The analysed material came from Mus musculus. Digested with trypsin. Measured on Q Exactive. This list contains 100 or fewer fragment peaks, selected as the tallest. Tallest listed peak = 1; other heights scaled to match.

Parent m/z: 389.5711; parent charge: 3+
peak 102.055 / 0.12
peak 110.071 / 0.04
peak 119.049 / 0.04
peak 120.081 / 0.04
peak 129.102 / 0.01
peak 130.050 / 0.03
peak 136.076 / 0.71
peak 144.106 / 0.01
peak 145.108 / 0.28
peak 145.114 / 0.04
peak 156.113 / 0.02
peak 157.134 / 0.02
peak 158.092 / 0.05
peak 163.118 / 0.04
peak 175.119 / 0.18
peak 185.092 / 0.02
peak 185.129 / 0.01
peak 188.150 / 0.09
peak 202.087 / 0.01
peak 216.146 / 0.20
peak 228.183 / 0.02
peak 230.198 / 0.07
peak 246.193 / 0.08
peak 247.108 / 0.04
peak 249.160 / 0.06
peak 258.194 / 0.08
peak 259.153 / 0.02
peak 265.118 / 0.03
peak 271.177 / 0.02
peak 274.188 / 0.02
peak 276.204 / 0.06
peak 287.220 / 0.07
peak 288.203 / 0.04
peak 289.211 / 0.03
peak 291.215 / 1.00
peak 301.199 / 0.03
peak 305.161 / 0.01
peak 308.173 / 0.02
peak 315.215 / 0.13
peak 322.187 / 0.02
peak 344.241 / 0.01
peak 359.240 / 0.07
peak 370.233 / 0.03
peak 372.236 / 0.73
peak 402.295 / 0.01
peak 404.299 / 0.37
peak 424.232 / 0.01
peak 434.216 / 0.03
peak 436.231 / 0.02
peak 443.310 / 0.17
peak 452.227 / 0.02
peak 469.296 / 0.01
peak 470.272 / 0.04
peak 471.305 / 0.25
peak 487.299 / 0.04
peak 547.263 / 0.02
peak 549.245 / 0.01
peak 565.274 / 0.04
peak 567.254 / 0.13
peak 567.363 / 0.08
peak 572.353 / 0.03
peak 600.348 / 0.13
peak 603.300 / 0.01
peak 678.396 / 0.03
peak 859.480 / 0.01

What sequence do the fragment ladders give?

Neutral mass 1165.691 Da (precursor m/z 389.5711, 3+).

y series, read from the C-terminus, beginning at water plus a proton (19.018):
y1 291.215: +272.197 = K(+144.10)
y2 404.299: +113.084 = L/I
y3 567.363: +163.064 = Y
From: last y ion; to: whole peptide (MH+); difference: 599.34 = a gap, not read here

b ladder (N-terminus first), start = proton (1.007):
b1 216.146: +215.139 = A with the terminal +144.10
b2 315.215: +99.069 = V
b3 372.236: +57.021 = G
b4 471.305: +99.069 = V
b5 600.348: +129.043 = E
Remainder from the last b ion to MH+ minus water: 548.34 = a gap, not read here

Sequence matched: [iTRAQ4plex]-AVGVEYIK[iTRAQ4plex] (theoretical mass 1165.695 Da). Telling L from I takes more than these masses.

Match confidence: 99%
Peaks accounted for: 102.055 = imm(E), 136.076 = imm(Y), 145.108 = tag ion, 188.150 = a1, 216.146 = b1, 274.188 = y1-NH3, 287.220 = a2, 291.215 = y1, 315.215 = b2, 344.241 = a3, 372.236 = b3, 404.299 = y2, 443.310 = a4, 471.305 = b4, 567.363 = y3, 572.353 = a5, 600.348 = b5, 678.396 = y4-H2O